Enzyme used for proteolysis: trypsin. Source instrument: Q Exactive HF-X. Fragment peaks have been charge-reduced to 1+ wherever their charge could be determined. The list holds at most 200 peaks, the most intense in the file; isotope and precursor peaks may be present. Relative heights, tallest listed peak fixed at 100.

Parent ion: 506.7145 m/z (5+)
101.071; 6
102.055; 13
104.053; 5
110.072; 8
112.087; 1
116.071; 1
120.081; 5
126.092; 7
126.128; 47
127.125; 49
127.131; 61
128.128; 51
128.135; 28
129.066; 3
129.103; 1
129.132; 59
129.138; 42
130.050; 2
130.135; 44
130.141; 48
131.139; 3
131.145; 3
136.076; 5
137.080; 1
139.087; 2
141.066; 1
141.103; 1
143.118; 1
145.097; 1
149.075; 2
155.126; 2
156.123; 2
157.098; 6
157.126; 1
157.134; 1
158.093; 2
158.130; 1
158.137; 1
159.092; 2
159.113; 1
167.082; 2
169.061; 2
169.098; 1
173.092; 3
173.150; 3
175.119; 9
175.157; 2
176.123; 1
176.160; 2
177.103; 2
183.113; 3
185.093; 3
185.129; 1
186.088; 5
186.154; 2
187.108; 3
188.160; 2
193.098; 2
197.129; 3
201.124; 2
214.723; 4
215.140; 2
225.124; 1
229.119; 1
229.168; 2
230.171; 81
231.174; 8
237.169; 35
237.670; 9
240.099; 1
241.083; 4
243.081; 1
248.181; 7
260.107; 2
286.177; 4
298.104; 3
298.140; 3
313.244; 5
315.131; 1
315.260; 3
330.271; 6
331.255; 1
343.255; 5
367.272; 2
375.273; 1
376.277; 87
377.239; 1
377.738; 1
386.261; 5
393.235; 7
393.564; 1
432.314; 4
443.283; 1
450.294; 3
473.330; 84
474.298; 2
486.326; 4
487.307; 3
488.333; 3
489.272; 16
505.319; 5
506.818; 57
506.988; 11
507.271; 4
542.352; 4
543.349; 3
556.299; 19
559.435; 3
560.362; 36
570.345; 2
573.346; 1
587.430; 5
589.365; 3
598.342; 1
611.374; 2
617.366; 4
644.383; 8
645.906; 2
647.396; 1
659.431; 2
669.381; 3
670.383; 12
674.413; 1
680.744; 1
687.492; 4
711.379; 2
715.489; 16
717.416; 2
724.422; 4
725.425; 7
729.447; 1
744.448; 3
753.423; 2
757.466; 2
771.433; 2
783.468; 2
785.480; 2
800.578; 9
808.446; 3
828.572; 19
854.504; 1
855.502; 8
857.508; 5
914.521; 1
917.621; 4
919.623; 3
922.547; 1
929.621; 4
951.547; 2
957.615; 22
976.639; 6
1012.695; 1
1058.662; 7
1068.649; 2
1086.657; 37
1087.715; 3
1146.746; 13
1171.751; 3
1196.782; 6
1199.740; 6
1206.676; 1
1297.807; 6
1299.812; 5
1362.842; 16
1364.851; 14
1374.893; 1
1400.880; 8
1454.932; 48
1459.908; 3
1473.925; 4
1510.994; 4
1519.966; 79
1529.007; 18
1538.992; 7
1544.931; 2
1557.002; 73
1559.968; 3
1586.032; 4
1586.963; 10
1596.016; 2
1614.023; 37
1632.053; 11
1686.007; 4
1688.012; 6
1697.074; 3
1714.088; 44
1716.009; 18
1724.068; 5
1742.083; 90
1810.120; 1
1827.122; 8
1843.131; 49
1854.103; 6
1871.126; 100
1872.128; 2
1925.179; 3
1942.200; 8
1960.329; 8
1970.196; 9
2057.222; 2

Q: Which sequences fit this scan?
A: (+229.16)-K(+229.16)QIEELK(+229.16)GQEVSPK(+229.16)
How sure: high

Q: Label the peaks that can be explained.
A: b10 at 1871.126, b9 at 1742.083, y1 at 376.277, y2 at 473.330, cleaved tag at 230.171, b7 at 1557.002, reporter at 127.131, reporter at 129.132, reporter at 128.128, a10 at 1843.131, reporter at 127.125, reporter at 130.141, reporter at 126.128, reporter at 130.135, a9 at 1714.088, reporter at 129.138, b8 at 1614.023, b5 at 1086.657, y3 at 560.362, y2++ at 237.169, reporter at 128.135, b4 at 957.615, b3 at 828.572, a7 at 1529.007, b2 at 715.489, imm(E) at 102.055, b11 at 1970.196, a3 at 800.578, y2++ isotope at 237.670, cleaved tag isotope at 231.174, a11 at 1942.200, b7-H2O at 1538.992, a5 at 1058.662, b6 at 1199.740, b10-NH3 at 1854.103, int. SP-CO at 157.098, imm(Q) at 101.071, b1 at 587.430, int. GQ at 186.088, b9-H2O at 1724.068, a8 at 1586.032, y3-H2O at 542.352, a4 at 929.621, a2 at 687.492, a1 at 559.435, a6 at 1171.751, int. VS at 187.108, int. K(+229.16)GQ at 543.349, reporter at 131.139, reporter at 131.145, int. SP at 185.093, int. EV-CO at 201.124, b10 isotope at 1872.128, int. SP-H2O at 167.082, b12 at 2057.222, int. GQ-CO at 158.093, y4 at 659.431, b8-H2O at 1596.016, b5-H2O at 1068.649, int. GQE at 315.131, int. EV at 229.119, int. VS-CO at 159.113, int. VS-H2O at 169.098

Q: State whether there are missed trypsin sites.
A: Cleavage did not occur after K1 and K7; the total is 2.